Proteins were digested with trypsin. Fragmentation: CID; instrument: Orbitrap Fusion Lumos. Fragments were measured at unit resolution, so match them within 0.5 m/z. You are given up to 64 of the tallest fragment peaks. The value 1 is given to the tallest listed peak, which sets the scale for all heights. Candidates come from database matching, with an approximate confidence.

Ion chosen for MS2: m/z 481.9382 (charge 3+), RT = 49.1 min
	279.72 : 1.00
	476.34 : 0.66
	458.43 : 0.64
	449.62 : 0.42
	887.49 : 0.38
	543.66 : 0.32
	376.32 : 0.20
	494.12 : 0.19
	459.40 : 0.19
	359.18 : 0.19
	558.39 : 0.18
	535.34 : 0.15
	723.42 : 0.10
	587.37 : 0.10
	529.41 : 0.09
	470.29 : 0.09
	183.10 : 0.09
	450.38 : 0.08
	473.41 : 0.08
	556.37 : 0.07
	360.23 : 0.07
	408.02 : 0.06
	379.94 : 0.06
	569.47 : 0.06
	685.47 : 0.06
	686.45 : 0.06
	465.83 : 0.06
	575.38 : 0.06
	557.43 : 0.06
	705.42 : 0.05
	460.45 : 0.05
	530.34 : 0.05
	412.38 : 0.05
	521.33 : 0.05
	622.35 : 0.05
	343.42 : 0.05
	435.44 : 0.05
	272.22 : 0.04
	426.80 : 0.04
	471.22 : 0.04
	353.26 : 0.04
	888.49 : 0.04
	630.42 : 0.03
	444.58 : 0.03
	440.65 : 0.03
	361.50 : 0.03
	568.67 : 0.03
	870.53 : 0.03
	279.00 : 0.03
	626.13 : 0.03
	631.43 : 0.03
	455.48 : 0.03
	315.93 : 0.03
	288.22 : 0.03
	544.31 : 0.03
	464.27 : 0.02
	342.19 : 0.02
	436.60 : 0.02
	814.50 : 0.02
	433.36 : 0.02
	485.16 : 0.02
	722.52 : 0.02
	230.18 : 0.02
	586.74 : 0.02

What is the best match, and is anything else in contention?
- (tmt)-LAAAEETAVSPR: high

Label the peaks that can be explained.
  272.22 y2
  342.19 y3-NH3
  359.18 y3
  360.23 y3 13C
  449.62 b7-H2O²⁺
  458.43 b7²⁺ or y4
  476.34 p-H2O³⁺
  494.12 b8²⁺
  529.41 y5
  543.66 b9²⁺
  556.37 b4
  630.42 y6
  685.47 b5
  814.50 b6
  870.53 y8-H2O